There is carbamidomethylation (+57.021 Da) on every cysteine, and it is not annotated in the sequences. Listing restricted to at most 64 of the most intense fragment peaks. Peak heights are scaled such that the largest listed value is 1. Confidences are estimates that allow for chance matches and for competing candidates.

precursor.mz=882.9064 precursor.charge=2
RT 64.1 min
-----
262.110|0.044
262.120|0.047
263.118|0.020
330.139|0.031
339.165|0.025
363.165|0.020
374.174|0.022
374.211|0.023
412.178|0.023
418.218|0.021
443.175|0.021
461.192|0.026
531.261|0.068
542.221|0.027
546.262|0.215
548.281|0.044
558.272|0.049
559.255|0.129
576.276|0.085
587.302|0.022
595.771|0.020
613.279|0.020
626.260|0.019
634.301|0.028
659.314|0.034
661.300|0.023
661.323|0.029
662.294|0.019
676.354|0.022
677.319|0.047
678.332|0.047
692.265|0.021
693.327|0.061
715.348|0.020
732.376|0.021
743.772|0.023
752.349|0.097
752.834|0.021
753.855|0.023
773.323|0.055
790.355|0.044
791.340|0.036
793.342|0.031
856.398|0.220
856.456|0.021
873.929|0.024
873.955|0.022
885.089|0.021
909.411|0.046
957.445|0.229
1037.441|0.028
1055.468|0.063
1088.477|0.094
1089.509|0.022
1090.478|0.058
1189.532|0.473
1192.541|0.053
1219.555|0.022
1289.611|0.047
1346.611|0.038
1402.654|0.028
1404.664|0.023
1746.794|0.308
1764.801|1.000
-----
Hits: {"FNTGGVTMTYFGDGAAR": "confident, 99%"}
Calculated mass: 1763.7937 Da; Mass error: +2.6 ppm; Bond coverage: 9 of 16; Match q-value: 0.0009; Protein: Pyruvate dehydrogenase E1 component subunit alpha (pdhA, A0A1M5GET3); Protein's organism: Flavobacterium johnsoniae; Precursor neutral mass: 1763.798 Da; Specificity: one end was not made by the enzyme
Peak annotations: 374.21 [y4], 546.26 [y6 +GD], 693.33 [y7 +F], 856.40 [y8 +Y], 957.45 [y9 +T], 1088.48 [y10 +M], 1189.53 [y11 +T], 1402.65 [y14 +GGV], 752.35 [y15++ +T], 262.12 [b2 +FN], 363.17 [b3 +T], 576.28 [b6 +GGV], 677.32 [b7 +T], 909.41 [b9 +MT], 1219.56 [b11 +YF], 558.27 [b6-H2O], 559.26 [b6-NH3], 659.31 [b7-H2O], 790.36 [b8-H2O], 791.34 [b8-NH3], 1055.47 [b10-NH3], 548.28 [a6], 1764.80 [parent], 330.14 [internal NTGG]

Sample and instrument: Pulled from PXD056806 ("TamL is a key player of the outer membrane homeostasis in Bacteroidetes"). The origin of the sample is Flavobacterium johnsoniae. Cleavage enzyme: trypsin. Run on timsTOF Pro.